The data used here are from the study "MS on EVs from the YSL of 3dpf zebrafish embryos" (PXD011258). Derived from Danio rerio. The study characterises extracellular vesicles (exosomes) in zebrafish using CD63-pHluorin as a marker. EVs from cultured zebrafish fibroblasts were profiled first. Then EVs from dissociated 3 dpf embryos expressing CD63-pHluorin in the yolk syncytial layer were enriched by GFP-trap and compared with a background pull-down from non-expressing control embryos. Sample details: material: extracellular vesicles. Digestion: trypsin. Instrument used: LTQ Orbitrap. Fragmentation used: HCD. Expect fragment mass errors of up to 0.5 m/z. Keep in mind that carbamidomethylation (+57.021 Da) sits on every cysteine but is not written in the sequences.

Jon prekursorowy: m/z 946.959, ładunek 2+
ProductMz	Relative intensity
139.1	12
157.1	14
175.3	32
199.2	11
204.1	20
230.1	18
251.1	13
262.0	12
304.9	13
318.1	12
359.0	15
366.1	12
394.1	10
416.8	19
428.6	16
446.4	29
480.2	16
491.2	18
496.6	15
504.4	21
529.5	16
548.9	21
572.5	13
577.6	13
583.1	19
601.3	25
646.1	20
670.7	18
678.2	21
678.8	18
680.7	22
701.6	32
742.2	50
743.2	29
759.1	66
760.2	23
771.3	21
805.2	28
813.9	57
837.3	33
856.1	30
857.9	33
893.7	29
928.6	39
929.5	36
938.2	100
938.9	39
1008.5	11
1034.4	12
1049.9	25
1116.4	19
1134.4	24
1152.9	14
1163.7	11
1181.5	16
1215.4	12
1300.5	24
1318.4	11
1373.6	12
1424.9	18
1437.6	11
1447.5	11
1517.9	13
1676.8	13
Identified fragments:
157.1 → y(1)-H2O
175.3 → y(1)
199.2 → b(1)
262.0 → y(2)
446.4 → y(4)
491.2 → b(3)
601.3 → b(4)-H2O
938.2 → precursor-H2O++
938.9 → precursor-NH3++
1116.4 → b(9)-H2O or y(10)
1134.4 → b(9)
1300.5 → b(11)-H2O
1676.8 → y(15)-H2O
Possible identities:
- [+42.0106]-RYEQTGNQDLAEALSR - 50%
- another sequence or form - 50%